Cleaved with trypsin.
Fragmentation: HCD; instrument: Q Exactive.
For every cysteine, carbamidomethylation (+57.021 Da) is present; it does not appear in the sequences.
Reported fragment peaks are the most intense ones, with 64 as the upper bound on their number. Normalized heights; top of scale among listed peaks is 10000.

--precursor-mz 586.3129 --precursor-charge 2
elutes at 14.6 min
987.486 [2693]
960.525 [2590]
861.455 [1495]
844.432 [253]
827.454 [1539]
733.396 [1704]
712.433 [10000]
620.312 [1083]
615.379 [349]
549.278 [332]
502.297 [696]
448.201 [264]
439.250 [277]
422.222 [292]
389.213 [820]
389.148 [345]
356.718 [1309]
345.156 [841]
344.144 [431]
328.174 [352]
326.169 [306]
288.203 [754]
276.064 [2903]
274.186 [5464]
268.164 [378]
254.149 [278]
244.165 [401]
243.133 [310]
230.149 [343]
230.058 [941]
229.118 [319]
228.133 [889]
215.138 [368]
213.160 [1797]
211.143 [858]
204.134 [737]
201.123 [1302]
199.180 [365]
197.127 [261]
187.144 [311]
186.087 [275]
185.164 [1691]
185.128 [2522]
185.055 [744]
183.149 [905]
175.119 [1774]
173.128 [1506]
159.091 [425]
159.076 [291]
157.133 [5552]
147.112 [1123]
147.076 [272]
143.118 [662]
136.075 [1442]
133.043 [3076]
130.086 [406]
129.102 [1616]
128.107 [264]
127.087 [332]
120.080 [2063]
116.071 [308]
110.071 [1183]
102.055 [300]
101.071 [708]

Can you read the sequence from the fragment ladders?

The precursor at m/z 586.3129 with charge 2+ has a neutral mass of 1170.611 Da.

With water plus a proton (19.018) as the starting point, the y ladder from the C-terminus reads:
y1 175.119: +156.101 = R
y2 274.186: +99.067 = V
y3 389.213: +115.027 = D
y4 502.297: +113.084 = L/I
y5 615.379: +113.082 = L/I
y6 712.433: +97.054 = P
y7 827.454: +115.021 = D
y8 987.486: +160.032 = C(+57.02)
Gap between the last y ion and the whole peptide (MH+): 184.13 = possibly A + L/I

Beginning at a proton (1.007), read the b ions from the N-terminus:
b2 185.128: +184.121 = possibly A + L/I
b3 345.156: +160.028 = C(+57.02)

Reading, N- to C-terminus: (184.121 Da)CDPLLDVR (unresolved stretches are given as masses). Each L may be isoleucine.

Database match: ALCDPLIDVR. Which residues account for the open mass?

Gap 184.121 -> AL (184.121)
Total: 1170.607 Da calculated, 1170.611 Da from the precursor.

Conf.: firm
Labelled peaks: 175.12 y1, 274.19 y2, 389.21 y3, 502.30 y4, 615.38 y5, 712.43 y6, 356.72 y6^2+, 827.45 y7, 987.49 y8, 185.13 b2, 345.16 b3, 157.13 a2, 183.15 int. PL-28, 201.12 int. ID-28, 211.14 int. PL, 229.12 int. ID, 276.06 int. CD, 326.17 int. DPL, 389.15 int. LCD, 439.25 int. DPLI, 133.04 immonium C(cam)